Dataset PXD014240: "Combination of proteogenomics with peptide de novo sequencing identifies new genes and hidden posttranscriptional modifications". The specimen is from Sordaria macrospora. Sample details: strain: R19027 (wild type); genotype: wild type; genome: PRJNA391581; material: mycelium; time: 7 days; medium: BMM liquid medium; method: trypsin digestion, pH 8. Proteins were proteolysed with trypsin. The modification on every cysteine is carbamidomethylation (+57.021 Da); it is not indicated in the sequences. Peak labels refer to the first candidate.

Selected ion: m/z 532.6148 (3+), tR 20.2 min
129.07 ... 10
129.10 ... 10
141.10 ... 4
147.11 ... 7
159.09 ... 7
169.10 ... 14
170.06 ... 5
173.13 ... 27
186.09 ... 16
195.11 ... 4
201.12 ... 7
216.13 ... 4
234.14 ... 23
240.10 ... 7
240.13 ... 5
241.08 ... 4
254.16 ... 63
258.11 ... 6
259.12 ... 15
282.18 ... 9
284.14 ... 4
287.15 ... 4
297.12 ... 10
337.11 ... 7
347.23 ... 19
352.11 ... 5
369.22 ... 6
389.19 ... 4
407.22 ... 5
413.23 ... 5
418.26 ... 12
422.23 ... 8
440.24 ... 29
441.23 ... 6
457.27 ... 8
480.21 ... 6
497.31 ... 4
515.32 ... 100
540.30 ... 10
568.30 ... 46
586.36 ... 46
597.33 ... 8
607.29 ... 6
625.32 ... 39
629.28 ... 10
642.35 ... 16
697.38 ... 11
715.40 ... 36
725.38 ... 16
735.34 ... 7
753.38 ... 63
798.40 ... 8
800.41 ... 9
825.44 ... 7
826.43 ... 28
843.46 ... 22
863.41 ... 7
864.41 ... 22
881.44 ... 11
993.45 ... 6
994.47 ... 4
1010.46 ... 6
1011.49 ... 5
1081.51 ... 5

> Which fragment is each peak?
| m/z | ion |
|---|---|
| 515.32 | y5 |
| 254.16 | b2 |
| 753.38 | b6 |
| 586.36 | y6 |
| 568.30 | b4 |
| 625.32 | b5 |
| 715.40 | y7 |
| 440.24 | b3 |
| 826.43 | y8-NH3 |
| 234.14 | y2 |
| 864.41 | b7-NH3 |
| 843.46 | y8 |
| 347.23 | y3 |
| 725.38 | a6 |
| 186.09 | internal QG |
| 169.10 | internal AP |
| 418.26 | y4 |
| 697.38 | y7-H2O |
| 881.44 | b7 |
| 129.10 | y1-H2O |
| 540.30 | a4 |
| 282.18 | internal PAL |
| 597.33 | a5 |
| 422.23 | y8^2 |
| 147.11 | y1 |
| 201.12 | y4-NH3^2 |
| 159.09 | Imm-W |
| 825.44 | y8-H2O |
| 993.45 | b8-NH3 |
| 413.23 | y8-H2O^2 |
| 1081.51 | b9 |
| 240.13 | internal APA |
| 284.14 | internal PW |
| 497.31 | y5-H2O |
| 216.13 | y2-H2O |
| 141.10 | internal AP-CO |

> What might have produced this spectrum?
RPWQGQQEAPALSK
Confidence: very high